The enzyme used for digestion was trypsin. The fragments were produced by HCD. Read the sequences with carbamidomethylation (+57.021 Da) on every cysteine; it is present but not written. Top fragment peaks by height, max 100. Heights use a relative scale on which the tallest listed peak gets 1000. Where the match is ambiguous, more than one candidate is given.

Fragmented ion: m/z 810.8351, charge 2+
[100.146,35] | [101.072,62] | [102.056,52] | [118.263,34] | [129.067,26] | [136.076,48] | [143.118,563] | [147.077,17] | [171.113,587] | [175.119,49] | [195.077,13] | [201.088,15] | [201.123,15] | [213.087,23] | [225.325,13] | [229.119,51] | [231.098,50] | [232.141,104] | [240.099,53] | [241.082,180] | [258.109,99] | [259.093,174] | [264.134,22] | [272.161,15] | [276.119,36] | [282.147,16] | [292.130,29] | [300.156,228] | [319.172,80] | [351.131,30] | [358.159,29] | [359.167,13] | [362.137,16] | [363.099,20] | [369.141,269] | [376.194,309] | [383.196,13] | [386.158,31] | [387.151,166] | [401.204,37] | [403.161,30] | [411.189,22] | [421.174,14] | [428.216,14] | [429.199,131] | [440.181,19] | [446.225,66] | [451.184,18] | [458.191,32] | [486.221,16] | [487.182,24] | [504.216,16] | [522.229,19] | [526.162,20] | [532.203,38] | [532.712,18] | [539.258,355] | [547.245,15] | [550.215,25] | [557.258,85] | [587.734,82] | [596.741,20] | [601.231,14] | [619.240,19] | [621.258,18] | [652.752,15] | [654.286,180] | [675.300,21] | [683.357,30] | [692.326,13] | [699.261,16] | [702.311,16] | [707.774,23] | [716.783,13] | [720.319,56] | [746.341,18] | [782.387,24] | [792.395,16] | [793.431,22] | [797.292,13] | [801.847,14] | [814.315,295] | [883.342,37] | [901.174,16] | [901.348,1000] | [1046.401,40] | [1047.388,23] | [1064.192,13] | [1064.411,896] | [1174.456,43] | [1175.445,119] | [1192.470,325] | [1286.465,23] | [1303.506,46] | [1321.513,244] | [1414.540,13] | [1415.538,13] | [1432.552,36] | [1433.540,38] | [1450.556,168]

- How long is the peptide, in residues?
  It has 14 residues.

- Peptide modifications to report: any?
  None to report.

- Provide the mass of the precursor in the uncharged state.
  1619.656 Da, calculated as (m/z − 1.00728) × 2.

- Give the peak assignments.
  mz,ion
175.119,y1 +R
232.141,y2 +G
319.172,y3 +S
376.194,y4 +G
539.258,y5 +Y
654.286,y6 +D
814.315,y7 +C
901.348,y8 +S
1064.411,y9 +Y
532.712,y9²⁺
1192.470,y10 +Q
596.741,y10²⁺
1321.513,y11 +E
1450.556,y12 +E
171.113,b2 +AV
300.156,b3 +E
429.199,b4 +E
557.258,b5 +Q
720.319,b6 +Y
359.167,y4-NH3
522.229,y5-NH3
797.292,y7-NH3
883.342,y8-H2O
1046.401,y9-H2O
1047.388,y9-NH3
1174.456,y10-H2O
1175.445,y10-NH3
587.734,y10-H2O²⁺
1303.506,y11-H2O
652.752,y11-NH3²⁺
1432.552,y12-H2O
1433.540,y12-NH3
716.783,y12-H2O²⁺
282.147,b3-H2O
411.189,b4-H2O
702.311,b6-H2O
143.118,a2
272.161,a3
401.204,a4
692.326,a6
201.123,int. VE-CO
229.119,int. VE
231.098,int. EE-CO
240.099,int. EQ-H2O
241.082,int. EE-H2O
258.109,int. EQ
259.093,int. EE
264.134,int. QY-CO
292.130,int. QY
358.159,int. VEE
363.099,int. SCD
369.141,int. EEQ-H2O
387.151,int. EEQ
403.161,int. EQY-H2O
421.174,int. EQY
486.221,int. VEEQ
526.162,int. YSCD
550.215,int. EEQY
101.072,imm(Q)
102.056,imm(E)
136.076,imm(Y)

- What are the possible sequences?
  #1 AVEEQYSCDYGSGR (secure, 99%)

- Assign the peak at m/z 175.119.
  The ion y1 accounts for m/z 175.119: the last residue (R), charge 1+.

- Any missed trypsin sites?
  None were missed.